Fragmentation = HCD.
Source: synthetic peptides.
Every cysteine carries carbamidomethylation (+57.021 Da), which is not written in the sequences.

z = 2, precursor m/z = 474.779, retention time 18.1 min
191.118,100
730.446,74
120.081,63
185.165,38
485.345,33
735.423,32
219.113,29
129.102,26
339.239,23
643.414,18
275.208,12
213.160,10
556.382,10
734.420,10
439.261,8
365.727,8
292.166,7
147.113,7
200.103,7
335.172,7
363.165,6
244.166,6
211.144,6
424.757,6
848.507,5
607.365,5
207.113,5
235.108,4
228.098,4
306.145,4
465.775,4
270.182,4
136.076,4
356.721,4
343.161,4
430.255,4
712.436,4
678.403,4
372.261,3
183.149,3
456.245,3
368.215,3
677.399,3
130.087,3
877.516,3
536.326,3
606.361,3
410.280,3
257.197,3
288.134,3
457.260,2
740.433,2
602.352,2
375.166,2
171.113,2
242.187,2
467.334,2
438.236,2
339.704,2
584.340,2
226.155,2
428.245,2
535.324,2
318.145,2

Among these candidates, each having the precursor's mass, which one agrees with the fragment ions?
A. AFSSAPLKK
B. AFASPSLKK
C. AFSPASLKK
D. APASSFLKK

Best fit: A

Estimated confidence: 99%
Marked peaks:
y1	147.113
y2	275.208
y4	485.345
y5	556.382
y6	643.414
y7	730.446
y7++	365.727
y8	877.516
y8++	439.261
b2	219.113
b3	306.145
y1-H2O	129.102
y1-NH3	130.087
y2-H2O	257.197
y4-H2O	467.334
y5-NH3++	270.182
y7-H2O	712.436
y7-H2O++	356.721
y8-H2O++	430.255
b3-H2O	288.134
b4-H2O	375.166
a2	191.118
precursor-H2O++	465.775
PL-CO internal	183.149
FS-CO internal	207.113
PL internal	211.144
FS internal	235.108
LK internal	242.187
PLK internal	339.239
SSAP internal	343.161
imm(F)	120.081